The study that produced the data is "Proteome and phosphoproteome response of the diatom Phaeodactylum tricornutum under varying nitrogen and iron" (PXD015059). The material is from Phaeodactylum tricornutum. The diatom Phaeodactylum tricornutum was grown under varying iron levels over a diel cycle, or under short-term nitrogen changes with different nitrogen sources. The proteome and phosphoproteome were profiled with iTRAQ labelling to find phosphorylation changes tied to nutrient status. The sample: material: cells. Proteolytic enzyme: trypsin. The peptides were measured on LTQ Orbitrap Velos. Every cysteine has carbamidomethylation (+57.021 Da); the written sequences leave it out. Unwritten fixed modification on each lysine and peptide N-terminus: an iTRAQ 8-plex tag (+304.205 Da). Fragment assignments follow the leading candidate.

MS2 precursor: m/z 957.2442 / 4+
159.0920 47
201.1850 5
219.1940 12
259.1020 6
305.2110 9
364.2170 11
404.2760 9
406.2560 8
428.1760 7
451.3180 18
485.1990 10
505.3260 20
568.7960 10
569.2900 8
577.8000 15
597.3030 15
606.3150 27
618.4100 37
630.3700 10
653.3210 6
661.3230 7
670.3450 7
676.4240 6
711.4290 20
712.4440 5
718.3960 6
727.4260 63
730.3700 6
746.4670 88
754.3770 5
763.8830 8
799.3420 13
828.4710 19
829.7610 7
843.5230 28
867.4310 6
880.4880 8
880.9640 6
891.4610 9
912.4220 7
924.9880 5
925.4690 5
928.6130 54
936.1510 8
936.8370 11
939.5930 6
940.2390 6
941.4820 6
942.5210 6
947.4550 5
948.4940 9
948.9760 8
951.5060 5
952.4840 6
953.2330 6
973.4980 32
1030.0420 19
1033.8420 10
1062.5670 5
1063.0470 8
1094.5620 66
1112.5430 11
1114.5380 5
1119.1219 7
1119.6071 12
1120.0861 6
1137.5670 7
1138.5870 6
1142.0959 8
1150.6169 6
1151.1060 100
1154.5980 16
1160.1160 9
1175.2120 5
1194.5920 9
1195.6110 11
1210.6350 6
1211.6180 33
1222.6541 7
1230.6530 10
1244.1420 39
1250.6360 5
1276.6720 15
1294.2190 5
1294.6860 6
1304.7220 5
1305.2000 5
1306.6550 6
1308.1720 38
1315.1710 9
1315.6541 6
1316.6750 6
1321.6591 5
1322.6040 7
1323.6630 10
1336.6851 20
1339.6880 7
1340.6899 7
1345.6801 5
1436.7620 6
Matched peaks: y1 +K = 451.3180; y3 +P[+15.9949]Y = 727.4260; y3²⁺ = 364.2170; y4 +T = 828.4710; y5 +N = 942.5210; y7 +PD = 1154.5980; y7²⁺ = 577.8000; y8 +G = 1211.6180; y8²⁺ = 606.3150; y9 +Q = 1339.6880; y9²⁺ = 670.3450; b1 +V = 404.2760; b15²⁺ = 973.4980; b16²⁺ +I = 1030.0420; b17²⁺ +E = 1094.5620; b18²⁺ +L = 1151.1060; b19²⁺ +W = 1244.1420; b20²⁺ +Q = 1308.1720; b21²⁺ +G = 1336.6851; y7-NH3 = 1137.5670; y7-H2O²⁺ = 568.7960; y7-NH3²⁺ = 569.2900; y8-NH3 = 1194.5920; y8-H2O²⁺ = 597.3030; y9-H2O = 1321.6591; y10-H2O²⁺ = 754.3770; b18-H2O²⁺ = 1142.0959; int(PDNT) = 428.1760; Imm-W = 159.0920; intact tag = 305.2110; y9 iso1 = 1340.6899
Candidates:
1. VQVVM[+15.9949]NTEGRPLDADIELWQGPDNTP[+15.9949]YK	long shot, 35%
2. another sequence or form	likely, 65%